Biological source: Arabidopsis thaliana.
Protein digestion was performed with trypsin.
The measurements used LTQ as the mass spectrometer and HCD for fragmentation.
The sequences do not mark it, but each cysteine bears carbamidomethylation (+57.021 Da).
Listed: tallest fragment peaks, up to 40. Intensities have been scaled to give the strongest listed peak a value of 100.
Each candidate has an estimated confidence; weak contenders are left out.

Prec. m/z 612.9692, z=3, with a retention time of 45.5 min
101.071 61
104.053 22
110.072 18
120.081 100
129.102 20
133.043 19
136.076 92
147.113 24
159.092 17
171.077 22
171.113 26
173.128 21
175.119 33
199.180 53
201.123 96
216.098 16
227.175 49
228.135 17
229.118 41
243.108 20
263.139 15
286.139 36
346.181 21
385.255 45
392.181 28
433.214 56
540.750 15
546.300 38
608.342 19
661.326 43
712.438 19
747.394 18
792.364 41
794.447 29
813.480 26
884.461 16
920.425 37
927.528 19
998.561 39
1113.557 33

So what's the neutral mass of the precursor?
In daltons, 1835.886, from (m/z − 1.00728) × 3.

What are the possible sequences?
DLYINQAVQMDISGNR, probability 99%

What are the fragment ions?
- 175.119: y(1)
- 346.181: y(3)
- 433.214: y(4)
- 546.300: y(5)
- 661.326: y(6)
- 792.364: y(7)
- 920.425: y(8)
- 229.118: b(2)
- 392.181: b(3)
- 201.123: a(2)
- 171.113: int. AV
- 228.135: int. IN
- 243.108: int. NQ
- 101.071: immonium Q
- 104.053: immonium M
- 136.076: immonium Y
Another precursor seems to contribute: LLASQVLDPLR (2+), giving b(2) 227.175, y(3) 385.255, y(6) 712.438, y(8) 927.528, y(9) 998.561